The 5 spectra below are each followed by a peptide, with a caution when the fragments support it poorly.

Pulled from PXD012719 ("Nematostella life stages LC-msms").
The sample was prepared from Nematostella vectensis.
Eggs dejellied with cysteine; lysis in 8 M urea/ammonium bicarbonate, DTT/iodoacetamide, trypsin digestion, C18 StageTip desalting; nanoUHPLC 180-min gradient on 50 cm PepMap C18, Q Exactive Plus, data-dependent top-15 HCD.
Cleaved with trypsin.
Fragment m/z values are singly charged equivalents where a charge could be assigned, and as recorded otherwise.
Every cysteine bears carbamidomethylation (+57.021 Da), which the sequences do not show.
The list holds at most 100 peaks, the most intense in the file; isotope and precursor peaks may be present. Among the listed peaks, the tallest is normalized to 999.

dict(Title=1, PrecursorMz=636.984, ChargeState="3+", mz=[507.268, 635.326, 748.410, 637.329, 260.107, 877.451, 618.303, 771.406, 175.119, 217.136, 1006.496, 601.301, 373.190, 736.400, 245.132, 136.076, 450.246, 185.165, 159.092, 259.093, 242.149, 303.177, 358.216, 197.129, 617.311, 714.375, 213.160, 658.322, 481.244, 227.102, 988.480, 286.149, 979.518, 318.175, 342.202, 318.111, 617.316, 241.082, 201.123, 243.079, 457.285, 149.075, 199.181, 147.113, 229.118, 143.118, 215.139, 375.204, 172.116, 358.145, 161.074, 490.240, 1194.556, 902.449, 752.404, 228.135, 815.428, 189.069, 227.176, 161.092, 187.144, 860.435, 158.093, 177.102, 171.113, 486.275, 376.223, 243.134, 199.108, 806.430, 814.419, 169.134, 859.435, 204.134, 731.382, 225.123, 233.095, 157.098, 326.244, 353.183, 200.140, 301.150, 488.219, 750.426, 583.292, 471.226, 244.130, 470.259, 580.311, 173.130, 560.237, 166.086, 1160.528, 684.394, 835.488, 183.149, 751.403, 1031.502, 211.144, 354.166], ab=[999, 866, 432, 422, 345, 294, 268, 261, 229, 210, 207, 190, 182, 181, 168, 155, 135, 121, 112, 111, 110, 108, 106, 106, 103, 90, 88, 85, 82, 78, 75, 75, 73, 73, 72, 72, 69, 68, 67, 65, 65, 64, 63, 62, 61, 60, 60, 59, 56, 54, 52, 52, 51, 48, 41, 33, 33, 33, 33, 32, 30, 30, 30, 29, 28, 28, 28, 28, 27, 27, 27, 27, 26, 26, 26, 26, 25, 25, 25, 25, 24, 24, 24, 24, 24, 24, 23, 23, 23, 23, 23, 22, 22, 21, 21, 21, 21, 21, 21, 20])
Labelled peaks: {"175.119": "y1", "303.177": "y2", "450.246": "y3", "507.268": "y4", "635.326": "y5", "748.410": "y6", "877.451": "y7", "1006.496": "y8", "1194.556": "y10", "260.107": "b2", "373.190": "b3", "486.275": "b4", "601.301": "b5", "771.406": "b7", "902.449": "b8", "1160.528": "b10", "158.093": "y1-NH3", "286.149": "y2-NH3", "490.240": "y4-NH3", "618.303": "y5-NH3", "731.382": "y6-NH3", "859.435": "y7-H2O", "988.480": "y8-H2O", "243.079": "b2-NH3", "583.292": "b5-H2O", "143.118": "int IG-CO", "161.074": "int GM-CO", "171.113": "int IG", "189.069": "int GM", "199.181": "int IL-CO", "201.123": "int LD-CO", "215.139": "int EL-CO", "225.123": "int EL-H2O", "227.176": "int IL", "229.118": "int LD", "241.082": "int EE-H2O", "242.149": "int QI", "243.134": "int EL", "259.093": "int EE", "318.111": "int GME", "342.202": "int ILD", "470.259": "int QILD", "860.435": "y7-H2O M+1"}
Peptide: MQILDIGMEELQGFQR selected as M+1, probability 99%
Chemical formula: C82H134N22O26S2
From protein: Uncharacterized protein (NEMVEDRAFT_v1g10193, A7SSX1)
Organism: Nematostella vectensis
Observed mass: 1907.930 Da (M+1 peak)
Residues whose order the peaks leave open: M1-Q2

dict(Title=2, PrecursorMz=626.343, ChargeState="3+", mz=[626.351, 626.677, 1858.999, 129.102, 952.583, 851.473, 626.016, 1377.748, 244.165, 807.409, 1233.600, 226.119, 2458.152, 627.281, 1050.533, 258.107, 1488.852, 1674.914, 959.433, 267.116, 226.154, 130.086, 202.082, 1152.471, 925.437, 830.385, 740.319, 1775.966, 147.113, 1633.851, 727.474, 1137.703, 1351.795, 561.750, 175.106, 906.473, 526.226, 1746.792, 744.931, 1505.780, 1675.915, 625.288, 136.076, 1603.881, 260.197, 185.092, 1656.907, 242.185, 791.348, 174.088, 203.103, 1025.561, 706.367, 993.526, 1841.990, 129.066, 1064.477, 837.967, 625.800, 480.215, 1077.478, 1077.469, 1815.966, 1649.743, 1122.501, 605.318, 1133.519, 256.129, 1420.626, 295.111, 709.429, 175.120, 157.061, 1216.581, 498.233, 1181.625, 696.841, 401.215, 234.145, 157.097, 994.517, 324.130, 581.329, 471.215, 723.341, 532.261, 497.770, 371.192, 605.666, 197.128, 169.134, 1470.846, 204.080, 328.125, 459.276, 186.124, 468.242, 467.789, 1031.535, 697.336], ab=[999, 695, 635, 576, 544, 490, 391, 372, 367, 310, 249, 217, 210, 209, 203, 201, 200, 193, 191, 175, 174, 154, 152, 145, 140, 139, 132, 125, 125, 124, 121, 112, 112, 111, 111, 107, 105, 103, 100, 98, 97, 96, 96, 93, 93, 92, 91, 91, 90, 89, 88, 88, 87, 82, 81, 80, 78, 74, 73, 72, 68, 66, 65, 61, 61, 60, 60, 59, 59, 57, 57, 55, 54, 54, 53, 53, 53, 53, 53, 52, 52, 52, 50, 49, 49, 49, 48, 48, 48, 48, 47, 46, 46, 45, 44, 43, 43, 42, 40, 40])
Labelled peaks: {"175.120": "y1", "401.215": "y3", "851.473": "y7", "1181.625": "y11", "1377.748": "y13", "129.066": "b2", "258.107": "b3", "371.192": "b4", "1025.561": "b11", "626.016": "p+++", "626.351": "p+++ M+1"}
Peptide: AGELKPVSTAAPQPKPER selected as M+1, probability 65%; or other, probability 35%
Observed mass: 1876.007 Da (M+1 peak)

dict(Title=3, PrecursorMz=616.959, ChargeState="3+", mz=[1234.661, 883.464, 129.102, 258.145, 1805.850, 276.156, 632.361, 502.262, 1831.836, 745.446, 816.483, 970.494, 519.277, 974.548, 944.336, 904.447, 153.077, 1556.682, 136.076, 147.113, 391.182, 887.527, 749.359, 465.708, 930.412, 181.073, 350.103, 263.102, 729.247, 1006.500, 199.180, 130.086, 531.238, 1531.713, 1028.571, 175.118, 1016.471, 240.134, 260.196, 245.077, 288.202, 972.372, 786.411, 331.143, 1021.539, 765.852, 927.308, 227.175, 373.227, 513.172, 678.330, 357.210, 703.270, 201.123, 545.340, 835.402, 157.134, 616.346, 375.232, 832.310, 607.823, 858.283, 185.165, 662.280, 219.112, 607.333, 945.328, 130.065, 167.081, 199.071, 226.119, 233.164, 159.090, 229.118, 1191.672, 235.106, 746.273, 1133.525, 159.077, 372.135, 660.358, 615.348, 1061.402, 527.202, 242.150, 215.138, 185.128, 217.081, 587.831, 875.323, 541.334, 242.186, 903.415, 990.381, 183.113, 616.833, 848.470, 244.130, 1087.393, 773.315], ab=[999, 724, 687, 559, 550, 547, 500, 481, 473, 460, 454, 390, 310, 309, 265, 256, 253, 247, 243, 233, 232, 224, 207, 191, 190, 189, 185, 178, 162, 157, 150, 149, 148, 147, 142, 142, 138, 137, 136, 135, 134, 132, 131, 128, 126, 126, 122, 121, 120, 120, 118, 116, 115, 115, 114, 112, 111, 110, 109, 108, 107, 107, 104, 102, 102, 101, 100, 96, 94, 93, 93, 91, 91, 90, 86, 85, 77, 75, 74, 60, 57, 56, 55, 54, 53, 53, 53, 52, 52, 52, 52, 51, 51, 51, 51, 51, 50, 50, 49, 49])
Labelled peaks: {"147.113": "y1", "276.156": "y2", "391.182": "y3", "519.277": "y4", "632.361": "y5", "745.446": "y6", "373.227": "y6++", "816.483": "y7", "887.527": "y8", "974.548": "y9", "181.073": "b1", "746.273": "b6", "875.323": "b7", "129.102": "y1-H2O", "130.086": "y1-NH3", "258.145": "y2-H2O", "944.336": "b8-H2O", "1556.682": "b14-NH3", "153.077": "a1", "136.076": "Imm-Y"}
Peptide: (carb)-HGEYTDESAALIKDEK, probability 90%
Chemical formula: C78H121N21O31
From protein: FERM domain-containing protein (NEMVEDRAFT_v1g247943, A7SXF9)
Organism: Nematostella vectensis
Observed mass: 1847.855 Da
Residues whose order the peaks leave open: G2-D6

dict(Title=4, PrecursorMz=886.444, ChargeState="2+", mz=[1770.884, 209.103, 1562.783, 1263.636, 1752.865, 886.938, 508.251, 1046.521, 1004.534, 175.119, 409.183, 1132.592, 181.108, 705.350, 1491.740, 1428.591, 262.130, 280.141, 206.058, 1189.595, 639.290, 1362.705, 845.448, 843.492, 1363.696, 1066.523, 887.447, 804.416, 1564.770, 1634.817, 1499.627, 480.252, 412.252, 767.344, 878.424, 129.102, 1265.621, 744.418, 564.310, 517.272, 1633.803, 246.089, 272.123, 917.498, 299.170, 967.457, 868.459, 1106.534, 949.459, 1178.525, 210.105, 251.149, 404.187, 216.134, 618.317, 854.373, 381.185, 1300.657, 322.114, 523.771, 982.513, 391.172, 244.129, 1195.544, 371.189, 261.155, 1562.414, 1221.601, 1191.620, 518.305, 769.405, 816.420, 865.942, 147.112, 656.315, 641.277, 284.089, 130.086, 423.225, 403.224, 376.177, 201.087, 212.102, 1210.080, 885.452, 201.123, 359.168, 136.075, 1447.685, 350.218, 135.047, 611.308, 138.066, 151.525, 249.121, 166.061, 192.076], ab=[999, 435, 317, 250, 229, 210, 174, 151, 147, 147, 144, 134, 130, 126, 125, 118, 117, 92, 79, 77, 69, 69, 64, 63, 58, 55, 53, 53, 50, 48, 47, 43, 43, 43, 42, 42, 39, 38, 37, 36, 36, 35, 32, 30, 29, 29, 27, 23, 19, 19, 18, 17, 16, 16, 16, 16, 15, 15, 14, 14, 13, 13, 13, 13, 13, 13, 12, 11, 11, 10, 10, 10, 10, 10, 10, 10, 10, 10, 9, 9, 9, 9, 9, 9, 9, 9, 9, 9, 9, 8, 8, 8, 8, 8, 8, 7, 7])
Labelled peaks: {"175.119": "y1", "404.187": "y3", "517.272": "y4", "618.317": "y5", "705.350": "y6", "804.416": "y7", "917.498": "y8", "1004.534": "y9", "1132.592": "y10", "1263.636": "y11", "1362.705": "y12", "1491.740": "y13", "1562.783": "y14", "1633.803": "y15", "209.103": "b2", "280.141": "b3", "409.183": "b4", "508.251": "b5", "639.290": "b6", "767.344": "b7", "854.373": "b8", "967.457": "b9", "1066.523": "b10", "262.130": "b3-H2O", "391.172": "b4-H2O", "949.459": "b9-H2O", "181.108": "a2", "381.185": "a4", "480.252": "a5", "1770.884": "p", "201.087": "int AE", "201.123": "int SL", "272.123": "int AAE", "371.189": "int AAEV", "210.105": "b2 M+1", "1634.817": "y15 M+1"}
Peptide: HAAEVMQSLVSTLNDR selected as M+1, probability 99%
Chemical formula: C73H123N23O26S
From protein: Endophilin-A (NEMVEDRAFT_v1g194841, A7SYP4)
Organism: Nematostella vectensis
Observed mass: 1770.873 Da (M+1 peak)
Residues whose order the peaks leave open: N14-D15

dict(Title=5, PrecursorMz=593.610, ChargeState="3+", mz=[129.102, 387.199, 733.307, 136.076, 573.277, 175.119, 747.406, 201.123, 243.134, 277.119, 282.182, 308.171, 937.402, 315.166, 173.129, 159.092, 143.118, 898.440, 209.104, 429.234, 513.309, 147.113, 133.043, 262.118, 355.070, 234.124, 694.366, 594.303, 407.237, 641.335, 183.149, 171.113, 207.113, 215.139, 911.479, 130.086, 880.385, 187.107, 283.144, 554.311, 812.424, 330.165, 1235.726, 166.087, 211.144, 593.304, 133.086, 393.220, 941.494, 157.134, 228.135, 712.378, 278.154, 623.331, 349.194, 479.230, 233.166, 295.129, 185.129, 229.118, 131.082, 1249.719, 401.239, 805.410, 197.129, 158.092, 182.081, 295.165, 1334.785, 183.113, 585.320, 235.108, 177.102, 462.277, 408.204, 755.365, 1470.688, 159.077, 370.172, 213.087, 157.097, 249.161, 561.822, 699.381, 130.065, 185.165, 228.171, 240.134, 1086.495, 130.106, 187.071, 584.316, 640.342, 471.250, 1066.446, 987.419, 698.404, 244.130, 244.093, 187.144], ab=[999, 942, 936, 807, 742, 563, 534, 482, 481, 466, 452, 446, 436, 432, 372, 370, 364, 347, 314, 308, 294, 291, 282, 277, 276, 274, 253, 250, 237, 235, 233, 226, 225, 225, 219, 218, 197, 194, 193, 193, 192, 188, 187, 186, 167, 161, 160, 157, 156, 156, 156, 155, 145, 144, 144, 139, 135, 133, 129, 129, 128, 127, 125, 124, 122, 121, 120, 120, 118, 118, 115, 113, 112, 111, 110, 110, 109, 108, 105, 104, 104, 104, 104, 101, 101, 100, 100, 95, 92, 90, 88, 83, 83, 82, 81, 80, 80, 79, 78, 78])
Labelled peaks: {"175.119": "y1", "387.199": "y3", "573.277": "y4", "733.307": "y5", "880.385": "y6", "937.402": "y7", "1066.446": "y8", "209.104": "b2", "308.171": "b3", "407.237": "b4", "554.311": "b5", "641.335": "b6", "712.378": "b7", "898.440": "b9", "158.092": "y1-NH3", "370.172": "y3-NH3", "623.331": "b6-H2O", "694.366": "b7-H2O", "1470.688": "b13-H2O", "133.043": "Imm-C(cam)", "159.092": "Imm-W"}
Peptide: AHVVFSAEGFCWPDR selected as M+1, probability 99%
Chemical formula: C81H112N22O22S
From protein: Fe2OG dioxygenase domain-containing protein (NEMVEDRAFT_v1g234891, A7S477)
Organism: Nematostella vectensis
Observed mass: 1777.808 Da (M+1 peak)
Residues whose order the peaks leave open: A1-H2, P13-D14